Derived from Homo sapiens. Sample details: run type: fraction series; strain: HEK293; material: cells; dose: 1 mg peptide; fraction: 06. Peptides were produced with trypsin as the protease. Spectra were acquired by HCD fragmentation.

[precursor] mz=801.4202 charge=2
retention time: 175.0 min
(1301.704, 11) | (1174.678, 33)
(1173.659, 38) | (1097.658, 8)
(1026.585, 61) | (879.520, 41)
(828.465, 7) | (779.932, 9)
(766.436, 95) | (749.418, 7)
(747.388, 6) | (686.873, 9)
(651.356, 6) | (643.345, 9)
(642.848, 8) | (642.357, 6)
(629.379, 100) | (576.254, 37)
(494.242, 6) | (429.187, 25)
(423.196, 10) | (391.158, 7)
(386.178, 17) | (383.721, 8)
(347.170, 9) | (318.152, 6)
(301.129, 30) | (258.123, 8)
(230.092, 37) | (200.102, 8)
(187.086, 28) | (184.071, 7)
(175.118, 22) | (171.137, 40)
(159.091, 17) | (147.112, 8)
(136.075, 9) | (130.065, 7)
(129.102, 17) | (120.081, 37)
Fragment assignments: 175.118 y1, 629.379 y5, 766.436 y6, 383.721 y6 2+, 879.520 y7, 1026.585 y8, 1173.659 y9, 1301.704 y10, 651.356 y10 2+, 686.873 y11 2+, 230.092 b1, 301.129 b2, 429.187 b3, 576.254 b4, 749.418 y6-NH3, 642.848 y10-NH3 2+, 200.102 int. AQ, 347.170 int. AQF, 120.081 Imm-F, 159.091 Imm-W, 643.345 y10-NH3 2+ iso1
Candidate: (+43.01)-WAQFFIHPLMIR 99%
Modifications: carbamylation on the N-terminus
Molecular formula: C78H112N20O15S
Calculated mass: 1600.8337 Da
Source protein: Nardilysin (NRDC, O43847)
Position in protein: 290-301
Taxon: Homo sapiens
Precursor neutral mass: 1600.826 Da
Order not shown by the fragments: P8-I11